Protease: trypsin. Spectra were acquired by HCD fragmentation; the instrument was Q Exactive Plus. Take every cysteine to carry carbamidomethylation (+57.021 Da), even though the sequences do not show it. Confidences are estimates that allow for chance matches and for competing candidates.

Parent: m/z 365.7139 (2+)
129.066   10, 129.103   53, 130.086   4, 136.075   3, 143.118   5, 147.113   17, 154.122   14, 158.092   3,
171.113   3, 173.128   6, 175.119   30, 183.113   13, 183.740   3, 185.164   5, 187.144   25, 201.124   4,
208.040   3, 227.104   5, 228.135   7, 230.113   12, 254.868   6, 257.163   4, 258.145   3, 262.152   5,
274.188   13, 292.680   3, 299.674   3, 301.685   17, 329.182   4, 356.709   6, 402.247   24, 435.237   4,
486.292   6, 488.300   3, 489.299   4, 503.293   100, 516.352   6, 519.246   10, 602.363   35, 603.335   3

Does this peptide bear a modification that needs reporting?
No, none.

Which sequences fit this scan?
GAVTQVR
Match confidence: 0.99
Other contenders: n/a

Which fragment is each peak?
129.066: b2+
143.118: internal-AV-CO
158.092: y1-NH3+
171.113: internal-AV
173.128: internal-VT-CO
175.119: y1+
183.113: internal-VT-H2O
201.124: internal-VT
228.135: b3+
230.113: internal-TQ
257.163: y2-NH3+
274.188: y2+
292.680: y5-H2O++
301.685: y5++
329.182: b4+
356.709: precursor-H2O++
402.247: y3+
503.293: y4+
602.363: y5+

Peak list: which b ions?
b2, b3 and b4.

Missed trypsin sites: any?
No.

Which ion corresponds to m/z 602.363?
m/z 602.363 represents y5+, namely the last 5 residues (VTQVR), charge 1+.